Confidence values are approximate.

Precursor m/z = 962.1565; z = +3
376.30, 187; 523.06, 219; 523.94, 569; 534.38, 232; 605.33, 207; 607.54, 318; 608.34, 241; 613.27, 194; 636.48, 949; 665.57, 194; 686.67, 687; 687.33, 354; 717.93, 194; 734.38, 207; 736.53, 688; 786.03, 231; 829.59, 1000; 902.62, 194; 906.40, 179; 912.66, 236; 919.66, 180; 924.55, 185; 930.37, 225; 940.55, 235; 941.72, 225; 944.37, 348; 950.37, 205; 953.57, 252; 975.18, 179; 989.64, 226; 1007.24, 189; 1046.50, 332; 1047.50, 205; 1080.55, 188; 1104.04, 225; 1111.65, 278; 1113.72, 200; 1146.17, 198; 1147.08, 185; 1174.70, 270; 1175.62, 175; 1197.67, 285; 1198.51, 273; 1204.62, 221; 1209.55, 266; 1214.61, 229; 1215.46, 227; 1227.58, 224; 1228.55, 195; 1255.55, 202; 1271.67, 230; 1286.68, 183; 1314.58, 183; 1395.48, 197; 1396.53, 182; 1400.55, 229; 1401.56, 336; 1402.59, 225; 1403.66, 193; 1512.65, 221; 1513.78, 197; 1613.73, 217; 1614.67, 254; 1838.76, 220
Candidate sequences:
1. NYEASVDSLTFSVVTGPAPSQEAGTK(+229.16): probable, 90%
Modified residues: a TMT 6/10/11-plex tag on K26 | Explained intensity: 53% | Bonds covered: 13 of 25
Labelled peaks: [(376.30, "y1"), (534.38, "y3"), (605.33, "y4"), (734.38, "y5"), (1046.50, "y8"), (523.94, "y8 2+"), (1214.61, "y10"), (1271.67, "y11"), (636.48, "y11 2+"), (686.67, "y12 2+"), (736.53, "y13 2+"), (786.03, "y14 2+"), (829.59, "y15 2+"), (953.57, "y17 2+"), (1080.55, "b10"), (1227.58, "b11"), (1314.58, "b12"), (1512.65, "b14"), (1613.73, "b15"), (1838.76, "b18"), (1255.55, "b25 2+"), (1197.67, "y10-NH3"), (1209.55, "b11-H2O"), (1204.62, "b24 2+ or y22 2+"), (1047.50, "y8 M+1"), (1228.55, "b11 M+1"), (1513.78, "b14 M+1"), (1614.67, "b15 M+1")]

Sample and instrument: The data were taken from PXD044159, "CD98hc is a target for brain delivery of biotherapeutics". The specimen is from Homo sapiens. The proteins were cleaved with trypsin. Spectra were acquired by CID fragmentation; the instrument was Orbitrap Fusion. Expect fragment mass errors of up to 0.5 m/z.